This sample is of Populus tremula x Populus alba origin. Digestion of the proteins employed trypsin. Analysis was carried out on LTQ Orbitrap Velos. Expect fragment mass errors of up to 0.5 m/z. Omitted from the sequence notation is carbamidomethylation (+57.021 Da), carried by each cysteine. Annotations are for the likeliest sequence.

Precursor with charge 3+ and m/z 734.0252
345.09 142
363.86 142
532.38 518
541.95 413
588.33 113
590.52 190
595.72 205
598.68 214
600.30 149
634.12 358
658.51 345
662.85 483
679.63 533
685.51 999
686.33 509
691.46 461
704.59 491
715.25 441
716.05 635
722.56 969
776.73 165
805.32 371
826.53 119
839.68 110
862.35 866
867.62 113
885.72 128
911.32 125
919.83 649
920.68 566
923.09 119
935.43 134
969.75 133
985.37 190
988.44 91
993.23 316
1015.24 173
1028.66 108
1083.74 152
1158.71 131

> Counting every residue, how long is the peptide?
Residues: 21.

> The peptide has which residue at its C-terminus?
R (arginine).

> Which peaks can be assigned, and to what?
ion	m/z
b4-H2O+	345.09
y6++	363.86
y4+	532.38
y9++	541.95
b13++	588.33
y10++	598.68
y11++	634.12
y19+++	691.46
y14++	776.73
y15++	805.32
y7+	839.68
y16++	862.35
y17++	919.83
y18++	993.23

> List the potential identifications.
AGSM(+15.99)DNGDGIAIGWLGHPLFR
Probability correct: 99%

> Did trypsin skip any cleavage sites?
No.

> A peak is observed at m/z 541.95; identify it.
The signal at m/z 541.95 corresponds to y9++, namely the last 9 residues (GWLGHPLFR), charge 2+.

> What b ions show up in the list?
b13.

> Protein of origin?
Photosystem II CP47 reaction center protein (psbB, A4GYT7, Populus trichocarpa), residues 327 to 347 (other genes whose proteins hold it: 5).